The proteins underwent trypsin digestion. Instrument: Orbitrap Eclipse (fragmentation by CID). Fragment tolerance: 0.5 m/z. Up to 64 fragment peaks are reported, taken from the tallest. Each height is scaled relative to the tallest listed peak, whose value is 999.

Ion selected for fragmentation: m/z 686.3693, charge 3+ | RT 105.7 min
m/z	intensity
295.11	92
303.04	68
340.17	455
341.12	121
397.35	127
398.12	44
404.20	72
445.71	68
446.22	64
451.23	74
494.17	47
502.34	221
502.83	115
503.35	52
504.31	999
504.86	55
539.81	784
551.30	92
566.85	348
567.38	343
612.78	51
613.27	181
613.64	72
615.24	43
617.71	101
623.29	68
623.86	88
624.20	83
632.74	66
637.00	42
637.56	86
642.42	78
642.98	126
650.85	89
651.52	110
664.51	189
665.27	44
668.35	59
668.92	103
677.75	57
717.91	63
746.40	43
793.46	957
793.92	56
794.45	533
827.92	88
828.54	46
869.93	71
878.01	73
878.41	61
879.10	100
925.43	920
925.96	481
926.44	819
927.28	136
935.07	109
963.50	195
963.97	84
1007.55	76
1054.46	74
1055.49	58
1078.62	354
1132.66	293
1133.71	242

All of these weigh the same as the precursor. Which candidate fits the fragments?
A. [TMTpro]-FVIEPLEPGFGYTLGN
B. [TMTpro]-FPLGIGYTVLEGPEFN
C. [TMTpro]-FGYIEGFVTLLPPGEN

Option A. Totals of matched b and y ions: 11 for A, 0 for B and 0 for C.

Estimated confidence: confident, 99%
Marked peaks: y3 at 303.04; y4 at 404.20; y5 at 567.38; y6 at 624.20; y9 at 925.43; y10 at 1054.46; b2 at 551.30; b3 at 664.51; b4 at 793.46; b4²⁺ at 397.35; b6²⁺ at 502.34; b7 at 1132.66; b7²⁺ at 566.85; b12²⁺ at 827.92; b13²⁺ at 878.01; b15²⁺ at 963.50; y10+i at 1055.49; b7+i at 1133.71